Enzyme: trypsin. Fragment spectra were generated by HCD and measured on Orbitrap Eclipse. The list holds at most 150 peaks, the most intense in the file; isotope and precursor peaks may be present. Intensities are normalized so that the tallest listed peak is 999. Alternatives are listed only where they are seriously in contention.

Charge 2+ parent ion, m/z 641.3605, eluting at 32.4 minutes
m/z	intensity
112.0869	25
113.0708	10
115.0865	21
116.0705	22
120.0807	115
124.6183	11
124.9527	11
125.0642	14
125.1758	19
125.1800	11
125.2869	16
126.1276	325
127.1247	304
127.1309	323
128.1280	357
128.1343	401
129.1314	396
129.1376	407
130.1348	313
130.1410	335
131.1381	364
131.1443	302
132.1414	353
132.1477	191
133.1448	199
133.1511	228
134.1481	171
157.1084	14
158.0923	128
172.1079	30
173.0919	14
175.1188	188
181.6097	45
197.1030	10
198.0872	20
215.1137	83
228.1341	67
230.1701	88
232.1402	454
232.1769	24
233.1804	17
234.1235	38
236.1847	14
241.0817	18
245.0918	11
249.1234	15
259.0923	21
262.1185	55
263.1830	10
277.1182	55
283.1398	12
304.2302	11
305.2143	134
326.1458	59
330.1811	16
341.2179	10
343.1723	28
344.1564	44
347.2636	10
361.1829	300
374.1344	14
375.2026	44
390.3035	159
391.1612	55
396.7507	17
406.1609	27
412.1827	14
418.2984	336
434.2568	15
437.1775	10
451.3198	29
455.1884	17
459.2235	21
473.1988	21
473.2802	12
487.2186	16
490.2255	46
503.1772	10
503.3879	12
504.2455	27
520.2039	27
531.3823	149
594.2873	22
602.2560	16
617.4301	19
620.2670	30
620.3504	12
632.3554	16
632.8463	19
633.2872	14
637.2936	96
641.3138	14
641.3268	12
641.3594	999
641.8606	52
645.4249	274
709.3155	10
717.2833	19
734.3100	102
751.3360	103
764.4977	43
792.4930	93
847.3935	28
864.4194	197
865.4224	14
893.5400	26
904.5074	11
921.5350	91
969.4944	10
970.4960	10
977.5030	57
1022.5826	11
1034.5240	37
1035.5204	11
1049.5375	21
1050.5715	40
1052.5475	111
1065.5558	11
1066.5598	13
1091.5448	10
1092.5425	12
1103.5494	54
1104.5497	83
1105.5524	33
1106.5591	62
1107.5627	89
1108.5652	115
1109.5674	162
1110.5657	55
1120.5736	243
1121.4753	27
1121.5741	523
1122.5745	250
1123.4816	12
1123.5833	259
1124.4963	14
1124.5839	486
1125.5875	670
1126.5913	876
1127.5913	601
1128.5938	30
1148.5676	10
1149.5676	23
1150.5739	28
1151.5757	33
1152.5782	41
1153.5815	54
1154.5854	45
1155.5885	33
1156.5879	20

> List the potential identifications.
#1 [TMTpro]-IINFEEGR [confident, 99%]

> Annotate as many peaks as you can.
112.0869 → imm R-NH3
120.0807 → imm F
126.1276 → reporter ion
127.1247 → reporter ion
127.1309 → reporter ion
128.1280 → reporter ion
128.1343 → reporter ion
129.1314 → reporter ion
129.1376 → reporter ion
130.1348 → reporter ion
130.1410 → reporter ion
131.1381 → reporter ion
131.1443 → reporter ion
132.1414 → reporter ion
132.1477 → reporter ion
133.1448 → reporter ion
133.1511 → reporter ion
134.1481 → reporter ion
157.1084 → y(1)-H2O
158.0923 → y(1)-NH3
175.1188 → y(1)
215.1137 → y(2)-NH3
232.1402 → y(2)
305.2143 → intact tag
343.1723 → y(3)-H2O
344.1564 → y(3)-NH3
361.1829 → y(3)
375.2026 → internal INF
390.3035 → a(1)
391.1612 → internal NFE
406.1609 → internal FEE
418.2984 → b(1)
473.1988 → y(4)-NH3
490.2255 → y(4)
503.3879 → a(2)
504.2455 → internal INFE
520.2039 → internal NFEE
531.3823 → b(2)
617.4301 → a(3)
620.2670 → y(5)-NH3
632.3554 → precursor-H2O++
632.8463 → precursor-NH3++
637.2936 → y(5)
641.3594 → precursor++
641.8606 → precursor++ isotope
645.4249 → b(3)
734.3100 → y(6)-NH3
751.3360 → y(6)
764.4977 → a(4)
792.4930 → b(4)
847.3935 → y(7)-NH3
864.4194 → y(7)
865.4224 → y(7) isotope
893.5400 → a(5)
904.5074 → b(5)-NH3
921.5350 → b(5)
1022.5826 → a(6)
1050.5715 → b(6)